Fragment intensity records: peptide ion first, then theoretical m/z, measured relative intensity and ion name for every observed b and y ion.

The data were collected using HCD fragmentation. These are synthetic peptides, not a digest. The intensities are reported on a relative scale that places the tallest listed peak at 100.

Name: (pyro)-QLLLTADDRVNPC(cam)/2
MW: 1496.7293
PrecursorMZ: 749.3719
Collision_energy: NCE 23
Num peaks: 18
179.048 4 y1
276.101 100 y2
338.207 15 b3
390.144 10 y3
451.292 9 b4
524.230 2 y9^2
552.339 12 b5
580.772 5 y10^2
637.314 2 y11^2
645.314 2 y5
760.341 4 y6
875.368 15 y7
946.405 22 y8
1009.531 3 b9
1047.452 28 y9
1108.600 10 b10
1160.536 2 y10
1222.643 69 b11

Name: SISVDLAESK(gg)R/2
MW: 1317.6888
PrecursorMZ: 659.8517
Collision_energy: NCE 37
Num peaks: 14
175.119 29 y1
201.123 46 b2
288.155 21 b3
387.224 2 b4
417.257 4 y2
502.251 3 b5
504.289 31 y3
633.331 35 y4
686.372 3 b7
704.369 77 y5
817.453 62 y6
932.480 100 y7
1031.548 21 y8
1118.580 72 y9

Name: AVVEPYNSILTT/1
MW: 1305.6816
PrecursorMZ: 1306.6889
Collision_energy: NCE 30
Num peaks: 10
171.113 69 b2
270.181 93 b3
399.224 81 b4
496.277 29 b5
659.340 40 b6
773.383 26 b7
860.415 100 b8
908.472 93 y8
973.499 45 b9
1086.583 29 b10

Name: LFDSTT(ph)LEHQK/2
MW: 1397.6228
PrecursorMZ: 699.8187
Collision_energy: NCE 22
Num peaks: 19
147.113 17 y1
261.160 100 b2
275.171 16 y2
376.187 26 b3
412.230 30 y3
463.219 11 b4
512.229 10 y8^2
541.273 26 y4
564.266 11 b5
569.742 80 y9^2
643.277 39 y10^2
654.357 27 y5
835.371 18 y6
858.365 11 b7
936.419 14 y7
1023.451 37 y8
1124.466 24 b9
1138.478 90 y9
1252.525 10 b10

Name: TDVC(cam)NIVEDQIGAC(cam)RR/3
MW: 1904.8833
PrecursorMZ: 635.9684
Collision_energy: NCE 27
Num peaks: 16
175.119 1 y1
217.082 22 b2
316.150 8 b3
430.730 10 y7^2
476.181 2 b4
488.243 4 y8^2
552.764 11 y9^2
590.224 1 b5
602.299 56 y10^2
658.841 22 y11^2
703.308 2 b6
715.862 60 y12^2
795.877 100 y13^2
845.412 50 y14^2
860.452 3 y7
902.925 14 y15^2

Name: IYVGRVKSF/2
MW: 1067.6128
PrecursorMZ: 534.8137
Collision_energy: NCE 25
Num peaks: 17
166.086 9 y1
253.118 26 y2
277.155 57 b2
376.223 5 b3
381.213 4 y3
396.740 21 y7^2
408.758 7 b7^2
452.274 28 b8^2
478.272 40 y8^2
480.282 1 y4
589.346 2 b5
636.383 1 y5
688.414 4 b6
693.404 35 y6
792.473 100 y7
816.509 26 b7
955.536 25 y8